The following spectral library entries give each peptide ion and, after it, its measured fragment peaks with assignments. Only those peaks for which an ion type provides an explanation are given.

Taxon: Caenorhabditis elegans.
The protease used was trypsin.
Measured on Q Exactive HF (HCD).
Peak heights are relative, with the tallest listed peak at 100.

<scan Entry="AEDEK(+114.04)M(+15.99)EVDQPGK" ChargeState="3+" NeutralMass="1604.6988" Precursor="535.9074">
<peak_mz>129.102 147.113 155.081 173.092 186.124 201.087 204.134 245.077 283.176 301.187 316.114 411.235 412.219 429.246 487.215 544.273 581.283 643.342 671.318 703.317 754.373 772.383 855.422 919.419</peak_mz>
<y>37 11 20 81 8 47 12 8 6 100 9 7 16 12 12 45 13 21 6 11 6 23 6 13</y>
<ion>"y1-H2O" "y1" "internal PG" "a2" "y2-H2O" "b2" "y2" "internal ED" "y3-H2O" "y3" "b3" "y4-H2O" "y4-NH3" "y4" "internal DEK(+114.04)" "y5" "y9++" "y6" "y11-CH4SO++" "y11++" "y7-H2O" "y7" "y8-CH4SO" "y8"</ion>
</scan>
Estimated confidence: secure, 99%

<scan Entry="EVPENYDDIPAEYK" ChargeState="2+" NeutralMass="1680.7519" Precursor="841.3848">
<peak_mz>129.102 130.086 136.076 147.113 199.108 201.123 211.108 227.103 229.118 298.140 310.176 341.146 421.208 439.219 461.203 504.209 510.257 589.298 607.308 619.237 718.321 718.817 720.393 727.327 734.263 819.352 830.318 835.420 847.347 950.447 1113.510 1227.553 1356.596 1453.649</peak_mz>
<y>8 5 12 11 33 37 5 47 8 13 31 36 4 6 7 9 5 4 100 13 4 12 21 68 20 4 5 15 11 26 19 35 13 14</y>
<ion>"y1-H2O" "y1-NH3" "immonium Y" "y1" "internal PE-CO" "a2" "b2-H2O" "internal PE" "b2" "internal PAE" "y2" "internal PEN" "y3-H2O" "y3" "internal PAEY" "internal PENY" "y4" "y5-H2O" "y5" "internal PENYD" "y12-H2O++" "y12-NH3++" "y6" "y12++" "internal PENYDD" "a7" "b7-NH3" "y7" "b7" "y8" "y9" "y10" "y11" "y12"</ion>
</scan>
Estimated confidence: secure, 99%

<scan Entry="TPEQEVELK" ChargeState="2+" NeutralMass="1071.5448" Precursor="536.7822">
<peak_mz>84.044 84.081 86.096 102.054 129.101 130.085 147.112 171.113 181.097 199.108 201.123 227.103 229.118 260.197 310.140 328.150 355.161 371.229 389.239 477.251 477.743 484.204 486.222 486.256 488.308 583.272 585.251 617.351 684.320 712.315 728.383 745.409 813.363 856.442 874.452 971.505</peak_mz>
<y>9 23 19 11 22 14 33 32 5 34 6 22 6 36 5 6 8 9 9 6 5 7 5 100 10 5 8 12 6 9 7 23 7 7 34 11</y>
<ion>"immonium E-H2O" "immonium K-NH3" "immonium L/I" "immonium E" "y1-H2O" "y1-NH3" "y1" "a2" "b2-H2O" "b2" "internal EV-CO" "internal PE" "internal EV" "y2" "b3-H2O" "b3" "internal PEQ" "y3-H2O" "y3" "y8-H2O++" "y8-NH3++" "internal PEQE" "internal EQEV" "y8++" "y4" "internal PEQEV" "b5" "y5" "b6" "internal PEQEVE" "y6-NH3" "y6" "b7" "y7-H2O" "y7" "y8"</ion>
</scan>
Estimated confidence: secure, 99%

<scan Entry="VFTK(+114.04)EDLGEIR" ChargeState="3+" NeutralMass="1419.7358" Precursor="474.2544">
<peak_mz>120.081 175.119 219.149 247.144 288.203 344.193 417.246 537.283 587.351 587.808 588.262 702.379 831.421</peak_mz>
<y>100 17 61 18 42 8 10 13 30 17 7 28 45</y>
<ion>"immonium F" "y1" "a2" "b2" "y2" "internal TK(+114.04)" "y3" "y8++" "y5" "y9++" "internal TK(+114.04)ED" "y6" "y7"</ion>
</scan>
Estimated confidence: secure, 99%

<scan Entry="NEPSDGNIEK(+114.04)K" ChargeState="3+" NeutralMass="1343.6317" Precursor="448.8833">
<peak_mz>102.055 129.102 147.113 216.098 226.082 244.093 389.251 500.283 518.299 551.281 1004.501</peak_mz>
<y>55 78 47 100 49 53 37 28 54 87 32</y>
<ion>"immonium E" "y1-H2O" "y1" "a2" "b2-H2O" "b2" "y2" "y3-H2O" "y3" "y9++" "y8"</ion>
</scan>
Estimated confidence: secure, 99%